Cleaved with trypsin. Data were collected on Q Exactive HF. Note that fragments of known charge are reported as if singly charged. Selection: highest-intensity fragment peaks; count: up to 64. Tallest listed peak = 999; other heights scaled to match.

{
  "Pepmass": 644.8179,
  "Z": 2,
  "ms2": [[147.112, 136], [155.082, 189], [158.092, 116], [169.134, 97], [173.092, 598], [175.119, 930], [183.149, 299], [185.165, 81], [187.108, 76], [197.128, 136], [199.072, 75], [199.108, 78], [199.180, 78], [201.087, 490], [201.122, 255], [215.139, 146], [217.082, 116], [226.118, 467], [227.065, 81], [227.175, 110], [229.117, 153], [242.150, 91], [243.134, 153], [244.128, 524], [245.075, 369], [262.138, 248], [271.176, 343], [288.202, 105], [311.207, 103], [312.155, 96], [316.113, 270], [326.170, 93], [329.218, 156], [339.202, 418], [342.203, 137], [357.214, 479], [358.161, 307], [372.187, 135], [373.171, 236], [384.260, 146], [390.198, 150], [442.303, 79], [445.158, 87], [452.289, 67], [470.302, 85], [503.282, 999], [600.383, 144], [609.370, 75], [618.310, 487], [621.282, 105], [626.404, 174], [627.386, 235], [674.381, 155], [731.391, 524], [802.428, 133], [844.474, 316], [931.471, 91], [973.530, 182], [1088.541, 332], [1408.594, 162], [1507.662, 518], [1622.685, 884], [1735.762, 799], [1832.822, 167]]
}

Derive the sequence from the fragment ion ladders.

At charge 2+, a precursor m/z of 644.8179 gives a neutral mass of 1287.621 Da.

From the C-terminus, the y series, with water plus one proton (19.018) as its origin:
y1 147.112: +128.094 = K
y2 262.138: +115.026 = D
y3 390.198: +128.060 = Q
y4 503.282: +113.084 = L/I
y5 618.310: +115.028 = D
y6 731.391: +113.081 = L/I
y7 844.474: +113.083 = L/I
y9 1088.541: +244.067 = perhaps D + E (order unknown)
Gap from the last y ion to MH+: 200.09 = perhaps A + E (order unknown)

b series, N-terminal residue first, counted from a proton (1.007):
b2 201.087: +200.080 = perhaps A + E, or C + P (order unknown)
b3 316.113: +115.026 = D
b4 445.158: +129.045 = E

From these steps alone: {200.080}DELLDLQDK. Leu and Ile weigh the same, so both are written L.

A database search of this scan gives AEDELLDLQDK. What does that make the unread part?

200.080 = AE (calculated 200.080)
The whole peptide comes to 1287.619 Da, against 1287.621 measured.

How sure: 99%
Fragment annotation:
- 147.112: y1
- 173.092: a2
- 201.087: b2
- 244.128: y2-H2O
- 262.138: y2
- 316.113: b3
- 342.203: internal LLD
- 358.161: internal DEL
- 372.187: y3-H2O
- 373.171: y3-NH3
- 390.198: y3
- 445.158: b4
- 503.282: y4
- 618.310: y5
- 731.391: y6
- 844.474: y7
- 1088.541: y9